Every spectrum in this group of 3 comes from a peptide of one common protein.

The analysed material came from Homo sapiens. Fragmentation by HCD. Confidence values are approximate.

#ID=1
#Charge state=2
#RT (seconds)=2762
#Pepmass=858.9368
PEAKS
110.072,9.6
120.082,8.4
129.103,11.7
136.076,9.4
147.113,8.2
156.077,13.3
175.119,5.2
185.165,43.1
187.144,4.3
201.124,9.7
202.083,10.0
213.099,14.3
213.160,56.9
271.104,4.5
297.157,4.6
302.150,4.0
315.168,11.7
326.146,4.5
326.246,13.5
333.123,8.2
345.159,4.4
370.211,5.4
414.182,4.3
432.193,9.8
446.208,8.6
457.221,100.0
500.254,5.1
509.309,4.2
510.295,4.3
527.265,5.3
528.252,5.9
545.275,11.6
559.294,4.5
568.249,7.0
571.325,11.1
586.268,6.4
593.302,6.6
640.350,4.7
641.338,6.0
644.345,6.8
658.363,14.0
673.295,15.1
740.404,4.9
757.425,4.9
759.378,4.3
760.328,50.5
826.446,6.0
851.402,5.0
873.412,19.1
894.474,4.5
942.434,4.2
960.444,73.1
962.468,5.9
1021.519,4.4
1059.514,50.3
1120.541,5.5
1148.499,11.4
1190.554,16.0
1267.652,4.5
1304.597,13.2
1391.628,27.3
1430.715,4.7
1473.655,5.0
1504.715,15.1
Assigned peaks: imm(H) at 110.072, imm(F) at 120.082, y1 at 156.077, a2 at 185.165, internal LS at 201.124, internal SN at 202.083, y2 at 213.099, b2 at 213.160, internal LSN-H2O at 297.157, internal PFG at 302.150, internal LSN at 315.168, b3 at 326.246, internal SNM at 333.123, internal NMV at 345.159, internal SNMV at 432.193, internal LSNM at 446.208, y4 at 457.221, b5-H2O at 509.309, b5-NH3 at 510.295, y5-H2O at 568.249, y5 at 586.268, b6-H2O at 640.350, b6-NH3 at 641.338, b6 at 658.363, y6 at 673.295, b7-NH3 at 740.404, b7 at 757.425, y7 at 760.328, b8-H2O at 826.446, y8 at 873.412, y9-H2O at 942.434, y9 at 960.444, y10 at 1059.514, y11 at 1190.554, y12 at 1304.597, y13 at 1391.628, y14 at 1504.715
Plausible peptides:
- VILSNMVSISSEPFGH (prob. 99%)

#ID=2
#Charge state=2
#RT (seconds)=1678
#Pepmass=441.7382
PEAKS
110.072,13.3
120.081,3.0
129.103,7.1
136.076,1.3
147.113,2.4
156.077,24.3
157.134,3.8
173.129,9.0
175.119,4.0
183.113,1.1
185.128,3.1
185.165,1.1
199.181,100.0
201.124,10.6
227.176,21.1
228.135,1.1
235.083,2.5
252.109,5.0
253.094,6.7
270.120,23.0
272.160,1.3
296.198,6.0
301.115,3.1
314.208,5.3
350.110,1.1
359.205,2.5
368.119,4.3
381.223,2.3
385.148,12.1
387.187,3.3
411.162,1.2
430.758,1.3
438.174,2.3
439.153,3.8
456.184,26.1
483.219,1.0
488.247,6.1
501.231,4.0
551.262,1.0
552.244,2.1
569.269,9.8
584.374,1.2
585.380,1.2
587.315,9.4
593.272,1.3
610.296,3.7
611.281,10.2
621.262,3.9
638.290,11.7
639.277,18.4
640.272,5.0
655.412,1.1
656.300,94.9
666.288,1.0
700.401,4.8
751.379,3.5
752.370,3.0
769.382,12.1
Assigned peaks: imm(H) at 110.072, y1 at 156.077, internal LA-CO at 157.134, internal IS-CO at 173.129, internal IS-H2O at 183.113, internal LA at 185.128, a2 at 199.181, internal IS at 201.124, b2 at 227.176, y2-H2O at 252.109, y2-NH3 at 253.094, y2 at 270.120, internal SLA at 272.160, b3-H2O at 296.198, internal ADN at 301.115, b3 at 314.208, y3-NH3 at 368.119, y3 at 385.148, internal SLAD at 387.187, y4-H2O at 438.174, y4 at 456.184, y5-H2O at 551.262, y5-NH3 at 552.244, y5 at 569.269, y6-H2O at 638.290, y6-NH3 at 639.277, y6 at 656.300, y7-H2O at 751.379, y7 at 769.382
Plausible peptides:
- IISLADNH (prob. 99%)

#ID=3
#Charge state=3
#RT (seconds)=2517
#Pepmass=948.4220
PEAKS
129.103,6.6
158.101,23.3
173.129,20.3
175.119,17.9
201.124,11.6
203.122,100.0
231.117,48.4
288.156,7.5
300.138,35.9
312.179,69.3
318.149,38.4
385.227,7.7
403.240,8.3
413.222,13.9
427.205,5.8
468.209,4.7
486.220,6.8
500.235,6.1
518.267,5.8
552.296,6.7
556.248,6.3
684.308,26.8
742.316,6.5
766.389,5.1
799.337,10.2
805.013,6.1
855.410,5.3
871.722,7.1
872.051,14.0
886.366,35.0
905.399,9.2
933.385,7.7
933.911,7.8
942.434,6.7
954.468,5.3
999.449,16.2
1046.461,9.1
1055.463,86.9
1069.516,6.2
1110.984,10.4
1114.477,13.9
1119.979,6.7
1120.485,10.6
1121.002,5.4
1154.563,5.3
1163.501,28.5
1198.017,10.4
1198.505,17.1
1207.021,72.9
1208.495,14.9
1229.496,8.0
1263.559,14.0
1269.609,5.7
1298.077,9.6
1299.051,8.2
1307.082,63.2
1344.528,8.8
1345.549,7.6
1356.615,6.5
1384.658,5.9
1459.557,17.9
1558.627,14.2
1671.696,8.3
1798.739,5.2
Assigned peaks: internal SI-CO at 173.129, y1 at 175.119, internal SI at 201.124, a2 at 203.122, b2 at 231.117, internal SIS at 288.156, b3-H2O at 300.138, y2 at 312.179, b3 at 318.149, b4-H2O at 413.222, y3 at 427.205, y8²⁺ at 500.235, b5 at 518.267, internal PFGHL at 552.296, y4 at 556.248, y5 at 684.308, y6 at 799.337, y23³⁺ at 871.722, y23³⁺ iso1 at 872.051, y7 at 886.366, y8 at 999.449, y18-H2O²⁺ at 1046.461, y18²⁺ at 1055.463, y19-H2O²⁺ at 1110.984, y9 at 1114.477, y19²⁺ at 1119.979, y19²⁺ iso1 at 1120.485, y20²⁺ at 1163.501, y21-H2O²⁺ at 1198.017, y21-NH3²⁺ at 1198.505, y21²⁺ at 1207.021, y10 at 1229.496, y22²⁺ at 1263.559, y23-H2O²⁺ at 1298.077, y23²⁺ at 1307.082, y11 at 1344.528, y24²⁺ at 1356.615, y12 at 1459.557, y13 at 1558.627, y14 at 1671.696
Plausible peptides:
- MVSISSEPFGHLVDDDDISDQEDHR (prob. 99%)

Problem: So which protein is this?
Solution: EARP and GARP complex-interacting protein 1 (EIPR1, Q53HC9).

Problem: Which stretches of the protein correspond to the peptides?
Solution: IISLADNH (151-158), VILSNMVSISSEPFGH (297-312), MVSISSEPFGHLVDDDDISDQEDHR (302-326).

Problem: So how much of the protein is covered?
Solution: 10%, that is 38 of 387 residues.